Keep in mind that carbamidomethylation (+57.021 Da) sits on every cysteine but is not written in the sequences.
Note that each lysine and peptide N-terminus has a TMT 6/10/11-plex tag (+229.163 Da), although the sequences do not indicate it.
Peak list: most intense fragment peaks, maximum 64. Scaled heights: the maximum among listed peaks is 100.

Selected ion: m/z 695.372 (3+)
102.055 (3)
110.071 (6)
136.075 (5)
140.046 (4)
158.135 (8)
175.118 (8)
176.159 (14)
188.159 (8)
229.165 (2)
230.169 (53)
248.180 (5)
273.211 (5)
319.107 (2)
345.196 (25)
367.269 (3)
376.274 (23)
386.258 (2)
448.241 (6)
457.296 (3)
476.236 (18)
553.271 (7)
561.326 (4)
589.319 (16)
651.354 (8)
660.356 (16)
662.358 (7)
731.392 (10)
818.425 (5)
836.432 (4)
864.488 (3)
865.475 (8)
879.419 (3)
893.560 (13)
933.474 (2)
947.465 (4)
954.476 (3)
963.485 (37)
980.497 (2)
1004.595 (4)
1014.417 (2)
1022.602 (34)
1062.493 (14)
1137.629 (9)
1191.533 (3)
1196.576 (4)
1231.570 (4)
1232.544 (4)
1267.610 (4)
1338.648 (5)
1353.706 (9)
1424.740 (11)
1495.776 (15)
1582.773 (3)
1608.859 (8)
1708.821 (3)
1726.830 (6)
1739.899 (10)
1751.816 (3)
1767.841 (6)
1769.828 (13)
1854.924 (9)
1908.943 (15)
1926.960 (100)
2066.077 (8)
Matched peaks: imm(E) (102.055); cleaved tag (230.169); b1 (345.196); y2 2+ (367.269); y1 (376.274); a2 (448.241); b2 (476.236); a3 (561.326); b3 (589.319); b4 (660.356); b5 (731.392); b6 (818.425); y3 (893.560); b7 (947.465); y4-H2O (1004.595); y4 (1022.602); b8 (1062.493); y5 (1137.629); b9 (1191.533); y7 (1353.706); y8 (1424.740); y9 (1495.776); y10 (1608.859); b11 (1708.821); y11 (1739.899)
Peptide: DMLAASEDECKK (99%)
Modified residues: only the fixed ones; Matched intensity: 48%; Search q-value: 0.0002; Protein match: Uncharacterized protein (NEMVEDRAFT_v1g246748, A7SQE6); Location: 213-224; Precursor neutral mass: 2083.094 Da; Order not fixed by the main ion series: none

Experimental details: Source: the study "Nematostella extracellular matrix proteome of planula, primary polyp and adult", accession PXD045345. Source species: Nematostella vectensis. The sample: material: decellularized mesoglea (extracellular matrix). Enzymatic digestion was performed using trypsin. Acquired on Q Exactive.